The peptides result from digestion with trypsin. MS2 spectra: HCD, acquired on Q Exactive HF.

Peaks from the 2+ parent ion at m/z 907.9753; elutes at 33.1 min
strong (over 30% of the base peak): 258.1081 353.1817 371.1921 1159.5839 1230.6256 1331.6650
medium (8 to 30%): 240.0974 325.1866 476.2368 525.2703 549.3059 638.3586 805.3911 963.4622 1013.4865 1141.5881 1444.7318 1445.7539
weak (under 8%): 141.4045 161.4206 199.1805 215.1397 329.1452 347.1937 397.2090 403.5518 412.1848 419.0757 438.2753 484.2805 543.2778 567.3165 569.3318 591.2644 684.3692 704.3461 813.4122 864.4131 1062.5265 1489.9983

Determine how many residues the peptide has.
17 residues in total.

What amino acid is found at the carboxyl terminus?
K, lysine.

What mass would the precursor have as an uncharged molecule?
M = (m/z − 1.00728) × 2 = 1813.936 Da.

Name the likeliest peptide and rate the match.
- EQLITAPVGTTLDEAEK (prob. 99%)

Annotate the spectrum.
y3 347.1937; y4 476.2368; y5 591.2644; y6 704.3461; y7 805.3911; y9 963.4622; y10 1062.5265; y11 1159.5839; y12 1230.6256; y13 1331.6650; y14 1444.7318; b2 258.1081; b3 371.1921; b4 484.2805; y11-H2O 1141.5881; b2-H2O 240.0974; b3-H2O 353.1817; b5-H2O 567.3165; b6-H2O 638.3586; internal IT 215.1397; internal APVG 325.1866; internal PVGTTL 569.3318

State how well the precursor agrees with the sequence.
The error is +2.8 ppm relative to the theoretical m/z of 907.9727.

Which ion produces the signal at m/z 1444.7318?
m/z 1444.7318 represents y14, namely the last 14 residues (ITAPVGTTLDEAEK), charge 1+.

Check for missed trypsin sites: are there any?
Missed cleavages: none.

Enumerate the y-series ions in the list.
y3, y4, y5, y6, y7, y9, y10, y11, y12, y13 and y14.